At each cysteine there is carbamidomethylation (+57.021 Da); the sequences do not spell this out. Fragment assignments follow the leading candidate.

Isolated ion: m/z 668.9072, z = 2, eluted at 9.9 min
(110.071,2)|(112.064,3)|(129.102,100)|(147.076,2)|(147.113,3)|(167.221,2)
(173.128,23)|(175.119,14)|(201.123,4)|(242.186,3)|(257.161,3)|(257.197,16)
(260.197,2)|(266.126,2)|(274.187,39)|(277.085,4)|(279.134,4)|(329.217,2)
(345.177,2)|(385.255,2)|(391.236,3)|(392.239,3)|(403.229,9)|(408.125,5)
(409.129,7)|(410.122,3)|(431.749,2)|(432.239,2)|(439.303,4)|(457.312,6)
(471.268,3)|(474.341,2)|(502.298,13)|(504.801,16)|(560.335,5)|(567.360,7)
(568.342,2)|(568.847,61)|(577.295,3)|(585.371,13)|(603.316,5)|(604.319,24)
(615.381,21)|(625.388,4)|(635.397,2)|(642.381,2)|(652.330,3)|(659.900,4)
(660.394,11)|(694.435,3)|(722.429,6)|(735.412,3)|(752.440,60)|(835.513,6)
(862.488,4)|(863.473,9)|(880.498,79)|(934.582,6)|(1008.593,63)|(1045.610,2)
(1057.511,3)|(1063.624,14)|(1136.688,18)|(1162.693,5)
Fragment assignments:
ion	m/z
y1 +R	175.119
y2 +V	274.187
y3 +E	403.229
y4 +V	502.298
y5 +L	615.381
y6 +H	752.440
y7 +Q	880.498
y8 +K	1008.593
y8 2+	504.801
y9 +K	1136.688
y9 2+	568.847
y10 2+ +I	625.388
b2 +SI	201.123
b3 +K	329.217
b4 +K	457.312
b5 +Q	585.371
b6 +H	722.429
b7 +L	835.513
b8 +V	934.582
b9 +E	1063.624
b10 +V	1162.693
y2-NH3	257.161
y6-NH3	735.412
y7-H2O	862.488
y7-NH3	863.473
y7-H2O 2+	431.749
y7-NH3 2+	432.239
y9-NH3 2+	560.335
b4-H2O	439.303
b5-H2O	567.360
b5-NH3	568.342
b9-H2O	1045.610
a2	173.128
a6	694.435
p-H2O 2+	659.900
p-NH3 2+	660.394
int. IK	242.186
int. KK	257.197
int. QH	266.126
int. KKQ	385.255
immonium H	110.071
Top hit: SIKKQHLVEVR
Match confidence: 99%
Modified residues: none
Calculated mass: 1335.7987 Da
Intensity explained: 75%
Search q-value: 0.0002
From protein: Cytoplasmic dynein 1 heavy chain 1 (DYNC1H1, Q14204)
Position in protein: 3298-3308
Taxon: Homo sapiens
Neutral mass: 1335.800 Da
Residues the ladder does not order: none

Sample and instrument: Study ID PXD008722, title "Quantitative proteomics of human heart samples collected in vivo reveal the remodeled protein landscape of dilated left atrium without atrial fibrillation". The sample under study is from Homo sapiens. Recorded for this sample: material: right atrium biopsy; clinical group: mitral valve regurgitation; fraction: 11. The sample was digested using trypsin. Measured on Q Exactive (HCD).